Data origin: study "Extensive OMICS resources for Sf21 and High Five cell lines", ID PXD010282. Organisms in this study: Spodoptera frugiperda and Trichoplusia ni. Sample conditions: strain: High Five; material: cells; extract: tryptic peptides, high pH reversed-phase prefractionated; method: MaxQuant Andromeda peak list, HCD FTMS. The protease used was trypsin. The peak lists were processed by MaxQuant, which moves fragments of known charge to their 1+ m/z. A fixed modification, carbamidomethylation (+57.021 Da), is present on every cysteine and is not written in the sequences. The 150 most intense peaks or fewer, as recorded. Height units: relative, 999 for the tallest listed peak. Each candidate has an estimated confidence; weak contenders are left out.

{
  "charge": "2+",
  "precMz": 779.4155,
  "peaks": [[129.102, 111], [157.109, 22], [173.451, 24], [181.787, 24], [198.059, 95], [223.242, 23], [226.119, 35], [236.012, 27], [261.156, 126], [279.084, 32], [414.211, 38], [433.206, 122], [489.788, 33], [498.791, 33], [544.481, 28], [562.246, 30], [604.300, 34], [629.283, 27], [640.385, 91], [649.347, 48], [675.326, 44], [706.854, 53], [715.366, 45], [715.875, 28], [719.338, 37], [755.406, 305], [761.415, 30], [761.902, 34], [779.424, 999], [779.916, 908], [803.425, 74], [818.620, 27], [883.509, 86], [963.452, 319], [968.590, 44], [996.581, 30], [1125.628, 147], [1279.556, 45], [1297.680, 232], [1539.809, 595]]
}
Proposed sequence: RQEILDKLEGDNK (high, 99%)
Modified residues: none
Chemical formula: C65H112N20O24
Theoretical neutral mass: 1556.8158 Da
Precursor error: +0.4 ppm
Explained intensity: 31%
Bonds covered: 7 of 12
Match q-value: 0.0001
Taxon: Trichoplusia ni
Order not fixed by the main ion series: R1-E3, G10-D11, N12-K13
Marked peaks: 129.102 y1-H2O, 261.156 y2, 414.211 b3, 433.206 y4, 489.788 b8-H2O^2, 498.791 b8^2, 562.246 y5, 640.385 b5, 649.347 b11^2, 675.326 y6, 755.406 b6, 803.425 y7, 883.509 b7, 968.590 a8, 996.581 b8, 1125.628 b9, 1297.680 b11